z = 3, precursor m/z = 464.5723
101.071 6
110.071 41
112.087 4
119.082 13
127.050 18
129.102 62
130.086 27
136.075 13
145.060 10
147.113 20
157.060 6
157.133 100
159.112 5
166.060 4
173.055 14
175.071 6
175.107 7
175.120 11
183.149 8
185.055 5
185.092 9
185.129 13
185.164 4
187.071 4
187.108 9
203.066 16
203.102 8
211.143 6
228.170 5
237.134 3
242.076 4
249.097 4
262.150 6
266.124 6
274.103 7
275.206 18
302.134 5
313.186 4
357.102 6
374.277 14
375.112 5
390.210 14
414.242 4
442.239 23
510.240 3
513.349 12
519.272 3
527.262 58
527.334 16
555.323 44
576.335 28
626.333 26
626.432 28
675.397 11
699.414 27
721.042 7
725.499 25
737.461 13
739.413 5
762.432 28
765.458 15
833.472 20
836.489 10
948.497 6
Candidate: AIGDSDASVSDVKK
P(correct): 0.99
Alternative assignments: -
Elemental formula: C57H98N16O24
Mass error: +0.8 ppm
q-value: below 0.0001
Protein match: Uncharacterized protein TP-0789 domain-containing protein (HMPREF9195_02082, A0AA87NL71)
Residues: 124-137
Neutral mass: 1390.695 Da
Order taken from the database: A1-I2, G3-S5, S10-D11
Interpreted peaks: 147.113 = y1+ +K; 275.206 = y2+ +K; 374.277 = y3+ +V; 576.335 = y5+ +SD; 675.397 = y6+ +V; 762.432 = y7+ +S; 833.472 = y8+ +A; 948.497 = y9+ +D; 185.129 = b2+ +AI; 129.102 = y1-H2O+; 130.086 = y1-NH3+; 157.133 = a2+; 274.103 = int(SDA); 302.134 = int(VSD); 375.112 = int(GDSD)
Probably co-isolated: RPSTIPLVHQSR/3 at m/z 464.27, with 175.120 = y1+; 262.150 = y2+; 390.210 = y3+; 442.239 = b4+; 555.323 = b5+; 626.333 = y5+; 765.458 = b7+

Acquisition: Experimental condition: material: cell pellet. Digestion: trypsin. Data acquired on Q Exactive.